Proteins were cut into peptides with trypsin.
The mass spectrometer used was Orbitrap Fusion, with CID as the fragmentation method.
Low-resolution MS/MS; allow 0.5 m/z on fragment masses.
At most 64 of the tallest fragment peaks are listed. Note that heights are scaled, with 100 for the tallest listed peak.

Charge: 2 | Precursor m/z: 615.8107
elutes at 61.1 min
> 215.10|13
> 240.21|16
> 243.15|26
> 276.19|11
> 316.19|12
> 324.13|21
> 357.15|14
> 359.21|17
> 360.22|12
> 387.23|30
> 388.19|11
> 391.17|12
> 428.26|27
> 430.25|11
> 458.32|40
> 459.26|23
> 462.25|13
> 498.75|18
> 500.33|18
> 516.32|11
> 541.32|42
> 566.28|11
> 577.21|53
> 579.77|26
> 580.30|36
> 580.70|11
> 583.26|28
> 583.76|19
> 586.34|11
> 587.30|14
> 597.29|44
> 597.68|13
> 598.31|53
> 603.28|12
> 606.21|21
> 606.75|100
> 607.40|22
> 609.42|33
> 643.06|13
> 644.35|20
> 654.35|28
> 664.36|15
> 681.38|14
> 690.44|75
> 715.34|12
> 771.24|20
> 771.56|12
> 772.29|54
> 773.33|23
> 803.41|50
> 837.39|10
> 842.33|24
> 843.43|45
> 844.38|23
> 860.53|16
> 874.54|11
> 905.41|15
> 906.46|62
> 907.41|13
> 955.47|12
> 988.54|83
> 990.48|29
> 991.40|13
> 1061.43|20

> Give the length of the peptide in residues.
11 residues long.

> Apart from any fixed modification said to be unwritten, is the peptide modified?
No modifications to list.

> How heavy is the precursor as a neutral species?
1229.607 Da, which is the difference m/z − 1.00728 multiplied by 2.

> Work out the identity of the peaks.
a2 215.10; b2 243.15; y2 276.19; b3 357.15; y3 391.17; b4 428.26; y4 462.25; b5 541.32; y5 577.21; p-18^2+ 606.75; b6 654.35; y6 690.44; y7 803.41; y8 874.54; b9 955.47; y9 988.54

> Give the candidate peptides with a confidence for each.
LENALLDADEK [99%]

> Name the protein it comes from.
non-specific serine/threonine protein kinase (AB1Y20_006682, A0AB34J0D7), residues 158 to 168.

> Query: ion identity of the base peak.
mz=606.75; ion=p-18^2+; description=the whole peptide after loss of water